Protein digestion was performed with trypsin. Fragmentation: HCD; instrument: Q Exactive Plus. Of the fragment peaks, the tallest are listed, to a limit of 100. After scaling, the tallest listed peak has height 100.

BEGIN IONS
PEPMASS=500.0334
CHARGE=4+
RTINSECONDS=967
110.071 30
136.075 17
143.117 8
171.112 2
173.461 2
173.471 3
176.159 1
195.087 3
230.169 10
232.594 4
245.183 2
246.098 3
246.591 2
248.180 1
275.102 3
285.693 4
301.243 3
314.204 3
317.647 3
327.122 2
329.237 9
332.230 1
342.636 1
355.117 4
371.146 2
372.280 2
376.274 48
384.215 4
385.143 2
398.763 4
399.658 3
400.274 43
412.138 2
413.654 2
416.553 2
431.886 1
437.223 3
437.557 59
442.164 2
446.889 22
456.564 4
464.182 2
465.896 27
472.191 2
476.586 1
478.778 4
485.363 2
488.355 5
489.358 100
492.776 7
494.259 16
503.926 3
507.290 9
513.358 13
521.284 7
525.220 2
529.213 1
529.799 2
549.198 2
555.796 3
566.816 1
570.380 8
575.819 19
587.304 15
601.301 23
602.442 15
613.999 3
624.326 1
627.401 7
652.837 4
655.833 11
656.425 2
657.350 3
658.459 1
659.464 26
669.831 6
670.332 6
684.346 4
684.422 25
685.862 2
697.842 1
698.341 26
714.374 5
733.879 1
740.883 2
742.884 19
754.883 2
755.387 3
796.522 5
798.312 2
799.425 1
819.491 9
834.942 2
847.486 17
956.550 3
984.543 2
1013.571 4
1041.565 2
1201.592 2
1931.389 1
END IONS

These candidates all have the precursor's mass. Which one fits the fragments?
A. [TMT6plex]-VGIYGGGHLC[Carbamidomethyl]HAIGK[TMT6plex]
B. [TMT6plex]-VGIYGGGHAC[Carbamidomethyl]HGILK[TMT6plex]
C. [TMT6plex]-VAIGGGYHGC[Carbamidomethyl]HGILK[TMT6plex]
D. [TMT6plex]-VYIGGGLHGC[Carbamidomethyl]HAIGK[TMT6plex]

C, sequence [TMT6plex]-VAIGGGYHGC[Carbamidomethyl]HGILK[TMT6plex]. Series b and y, matched ions: 3 for A, 20 for B, 38 for C and 3 for D.

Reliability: 99%
Matched peaks: [(110.071, "H immonium"), (136.075, "Y immonium"), (143.117, "int. IG-28"), (171.112, "int. IG"), (195.087, "int. HG"), (230.169, "cleaved tag"), (245.183, "y2^2"), (301.243, "a1"), (329.237, "b1"), (355.117, "int. HGC[Carbamidomethyl]"), (372.280, "a2"), (376.274, "y1"), (384.215, "y8^3"), (398.763, "y5^2"), (400.274, "b2"), (412.138, "int. GC[Carbamidomethyl]HG"), (446.889, "b11^3"), (465.896, "b12^3"), (476.586, "y11^3"), (478.778, "y6^2"), (485.363, "a3"), (489.358, "y2"), (492.776, "b8^2"), (507.290, "y7^2"), (513.358, "b3"), (521.284, "b9^2"), (570.380, "b4"), (575.819, "y8^2"), (601.301, "b10^2"), (602.442, "y3"), (627.401, "b5"), (656.425, "a6"), (657.350, "y9^2"), (659.464, "y4"), (669.831, "b11^2"), (670.332, "b11^2 iso1"), (684.422, "b6"), (685.862, "y10^2"), (698.341, "b12^2"), (714.374, "y11^2"), (742.884, "y12^2"), (754.883, "b13^2"), (755.387, "b13^2 iso1"), (796.522, "y5"), (799.425, "y13^2"), (819.491, "a7"), (834.942, "y14^2"), (847.486, "b7"), (956.550, "y6"), (984.543, "b8"), (1013.571, "y7"), (1041.565, "b9"), (1201.592, "b10")]